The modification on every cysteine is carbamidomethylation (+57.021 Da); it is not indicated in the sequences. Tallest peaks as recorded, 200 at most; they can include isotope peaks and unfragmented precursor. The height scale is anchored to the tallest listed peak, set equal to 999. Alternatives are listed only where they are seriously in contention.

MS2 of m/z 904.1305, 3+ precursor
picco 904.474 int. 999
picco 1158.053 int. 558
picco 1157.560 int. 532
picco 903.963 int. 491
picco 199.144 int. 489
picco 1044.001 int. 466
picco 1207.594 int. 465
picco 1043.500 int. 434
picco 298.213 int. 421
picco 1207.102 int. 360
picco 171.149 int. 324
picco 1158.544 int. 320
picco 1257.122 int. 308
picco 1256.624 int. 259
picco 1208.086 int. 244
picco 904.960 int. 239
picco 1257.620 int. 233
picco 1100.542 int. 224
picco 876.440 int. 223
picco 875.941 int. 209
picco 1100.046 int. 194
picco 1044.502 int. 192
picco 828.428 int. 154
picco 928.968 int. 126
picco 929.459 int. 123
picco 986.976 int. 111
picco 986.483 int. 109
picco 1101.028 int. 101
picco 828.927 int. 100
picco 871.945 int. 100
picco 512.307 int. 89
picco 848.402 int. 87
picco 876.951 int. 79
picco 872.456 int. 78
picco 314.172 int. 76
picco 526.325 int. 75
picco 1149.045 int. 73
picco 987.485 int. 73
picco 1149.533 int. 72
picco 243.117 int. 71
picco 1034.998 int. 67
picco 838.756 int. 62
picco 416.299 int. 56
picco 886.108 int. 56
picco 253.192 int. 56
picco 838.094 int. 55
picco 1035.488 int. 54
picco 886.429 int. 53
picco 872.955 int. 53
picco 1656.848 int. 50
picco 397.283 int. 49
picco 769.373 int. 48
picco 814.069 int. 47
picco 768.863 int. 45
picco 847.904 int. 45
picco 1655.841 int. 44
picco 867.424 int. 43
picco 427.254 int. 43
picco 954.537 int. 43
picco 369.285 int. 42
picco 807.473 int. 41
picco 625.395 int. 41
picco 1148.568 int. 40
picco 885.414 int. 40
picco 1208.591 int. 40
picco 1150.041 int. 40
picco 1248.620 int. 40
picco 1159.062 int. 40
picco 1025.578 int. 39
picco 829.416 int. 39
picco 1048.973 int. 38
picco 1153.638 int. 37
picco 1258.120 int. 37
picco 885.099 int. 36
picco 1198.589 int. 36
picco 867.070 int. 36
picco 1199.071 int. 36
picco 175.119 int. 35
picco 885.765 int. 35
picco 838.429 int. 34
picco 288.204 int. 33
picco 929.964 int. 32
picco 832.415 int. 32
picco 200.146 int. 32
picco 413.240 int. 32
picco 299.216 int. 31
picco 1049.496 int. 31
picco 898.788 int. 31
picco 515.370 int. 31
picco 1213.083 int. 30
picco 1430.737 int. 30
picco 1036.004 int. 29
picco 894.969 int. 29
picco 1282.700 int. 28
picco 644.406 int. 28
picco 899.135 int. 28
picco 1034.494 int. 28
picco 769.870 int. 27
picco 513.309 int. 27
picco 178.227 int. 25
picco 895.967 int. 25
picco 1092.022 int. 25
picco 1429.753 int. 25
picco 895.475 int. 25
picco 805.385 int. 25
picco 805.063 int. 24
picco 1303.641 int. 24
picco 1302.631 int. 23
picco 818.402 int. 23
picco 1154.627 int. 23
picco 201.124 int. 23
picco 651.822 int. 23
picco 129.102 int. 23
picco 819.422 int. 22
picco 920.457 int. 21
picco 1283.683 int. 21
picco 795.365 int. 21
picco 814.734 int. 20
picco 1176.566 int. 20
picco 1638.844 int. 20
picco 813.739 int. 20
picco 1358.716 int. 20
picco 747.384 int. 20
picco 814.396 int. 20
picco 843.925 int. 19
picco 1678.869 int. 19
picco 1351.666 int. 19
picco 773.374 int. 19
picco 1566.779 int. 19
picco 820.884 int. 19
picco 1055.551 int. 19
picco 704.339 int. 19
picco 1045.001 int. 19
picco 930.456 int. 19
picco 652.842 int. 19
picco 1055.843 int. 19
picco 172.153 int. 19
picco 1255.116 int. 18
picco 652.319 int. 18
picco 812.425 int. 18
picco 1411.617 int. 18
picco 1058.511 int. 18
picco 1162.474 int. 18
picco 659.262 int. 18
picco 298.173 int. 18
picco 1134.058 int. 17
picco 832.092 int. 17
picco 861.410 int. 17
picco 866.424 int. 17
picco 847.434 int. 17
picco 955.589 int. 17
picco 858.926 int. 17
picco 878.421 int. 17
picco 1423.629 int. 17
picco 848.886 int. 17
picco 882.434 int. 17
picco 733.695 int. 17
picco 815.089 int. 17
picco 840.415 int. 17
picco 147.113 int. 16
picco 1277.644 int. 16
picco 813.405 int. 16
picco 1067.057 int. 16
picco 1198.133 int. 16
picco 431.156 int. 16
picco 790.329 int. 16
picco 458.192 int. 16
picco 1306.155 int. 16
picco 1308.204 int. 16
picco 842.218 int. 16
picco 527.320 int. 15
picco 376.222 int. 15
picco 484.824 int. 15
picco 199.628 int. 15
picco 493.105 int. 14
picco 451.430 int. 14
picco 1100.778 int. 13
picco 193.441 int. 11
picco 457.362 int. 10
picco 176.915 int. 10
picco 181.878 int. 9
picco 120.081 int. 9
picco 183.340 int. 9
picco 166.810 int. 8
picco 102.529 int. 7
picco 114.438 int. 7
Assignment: VVVVDINDNSPEFEQAFYEVKIR
Chance of being right: 0.99
PTMs: none
Calculated mass: 2709.3650 Da
Bond coverage: 21 of 22
Observed mass: 2709.370 Da
Ions assigned: y1+ at 175.12 | y2+ at 288.20 | y3+ at 416.30 | y4+ at 515.37 | y5+ at 644.41 | y6+ at 807.47 | y7+ at 954.54 | y8+ at 1025.58 | y9+ at 1153.64 | y10+ at 1282.70 | y11+ at 1429.75 | y13+ at 1655.84 | y13++ at 828.43 | y14++ at 871.95 | y15++ at 928.97 | y16++ at 986.48 | y17++ at 1043.50 | y18++ at 1100.05 | y19++ at 1157.56 | y20++ at 1207.10 | y20+++ at 805.06 | y21++ at 1256.62 | y22++ at 1306.16 | b2+ at 199.14 | b3+ at 298.21 | b4+ at 397.28 | b5+ at 512.31 | b6+ at 625.40 | b10+ at 1055.55 | y13-NH3+ at 1638.84 | y13-H2O++ at 819.42 | y15-NH3++ at 920.46 | y17-H2O++ at 1034.49 | y17-NH3++ at 1035.00 | y19-H2O++ at 1148.57 | y19-NH3++ at 1149.05 | y20-NH3++ at 1198.59 | a2+ at 171.15 | a4+ at 369.29 | int VVD at 314.17 | int VVVD at 413.24 | int VVDI at 427.25 | int NDNS at 431.16 | int DIND at 458.19 | Imm-F at 120.08 | a2+ isotope at 172.15 | b2+ isotope at 200.15 | b3+ isotope at 299.22 | b5+ isotope at 513.31 | y13++ isotope at 828.93 | y16++ isotope at 986.98 | y16++ 2nd isotope at 987.49 | y17++ isotope at 1044.00 | y17++ 2nd isotope at 1044.50 | y17++ 3rd isotope at 1045.00 | y18++ isotope at 1100.54 | y19++ isotope at 1158.05 | y19++ 2nd isotope at 1158.54 | y20++ isotope at 1207.59 | y20++ 2nd isotope at 1208.09 | y20++ 3rd isotope at 1208.59 | y21++ isotope at 1257.12 | y21++ 2nd isotope at 1257.62 | y21++ 3rd isotope at 1258.12 | y13+ isotope at 1656.85

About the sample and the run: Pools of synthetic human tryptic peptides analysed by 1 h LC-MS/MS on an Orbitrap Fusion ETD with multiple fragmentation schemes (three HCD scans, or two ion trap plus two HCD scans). How were the ions fragmented? By HCD. These are synthetic peptides, not a digest.